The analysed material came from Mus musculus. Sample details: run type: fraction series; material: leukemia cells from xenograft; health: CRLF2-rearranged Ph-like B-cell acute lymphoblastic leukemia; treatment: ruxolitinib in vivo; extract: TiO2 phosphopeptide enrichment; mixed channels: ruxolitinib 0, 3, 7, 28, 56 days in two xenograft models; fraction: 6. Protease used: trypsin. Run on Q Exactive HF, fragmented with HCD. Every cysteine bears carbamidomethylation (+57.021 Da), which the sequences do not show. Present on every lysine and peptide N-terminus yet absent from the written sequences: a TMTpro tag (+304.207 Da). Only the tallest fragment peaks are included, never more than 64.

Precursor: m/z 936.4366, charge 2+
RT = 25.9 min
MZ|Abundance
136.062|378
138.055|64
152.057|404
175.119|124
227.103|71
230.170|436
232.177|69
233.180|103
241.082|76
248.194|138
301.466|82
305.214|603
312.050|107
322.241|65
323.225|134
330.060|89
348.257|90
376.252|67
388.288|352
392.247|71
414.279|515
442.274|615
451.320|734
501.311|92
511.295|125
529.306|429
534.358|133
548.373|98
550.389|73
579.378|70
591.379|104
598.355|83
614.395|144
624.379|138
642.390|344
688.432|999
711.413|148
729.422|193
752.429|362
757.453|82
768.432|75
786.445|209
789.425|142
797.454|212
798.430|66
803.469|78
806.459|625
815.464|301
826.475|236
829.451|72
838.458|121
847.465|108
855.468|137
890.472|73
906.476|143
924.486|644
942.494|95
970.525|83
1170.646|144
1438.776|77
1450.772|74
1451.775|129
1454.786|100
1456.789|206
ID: HSLSGS[Phospho]S[Phospho]PGM[Oxidation]K (99%)
Chemical formula: C60[13C]14H126N16[15N]4O29P2S
Mass error: +2.1 ppm
Explained intensity: 47%
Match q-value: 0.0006
Source protein: Serine/arginine repetitive matrix protein 2 (Srrm2, Q8BTI8)
Protein positions: 1413-1423
Organism: Mus musculus
Measured neutral mass: 1870.859 Da
Stretches of unproven order: P8-G9
Fragment matches:
- 688.432: y4-CH4SO
- 451.320: y1
- 442.274: b1
- 305.214: cleaved tag
- 414.279: a1
- 529.306: b2
- 752.429: y4
- 642.390: b3
- 786.445: b5
- 729.422: b4
- 711.413: b4-H2O
- 614.395: a3
- 624.379: b3-H2O
- 855.468: b6-H3PO4
- 534.358: y2-CH4SO
- 511.295: b2-H2O
- 591.379: y3-CH4SO
- 501.311: a2
- 598.355: y2
- 768.432: b5-H2O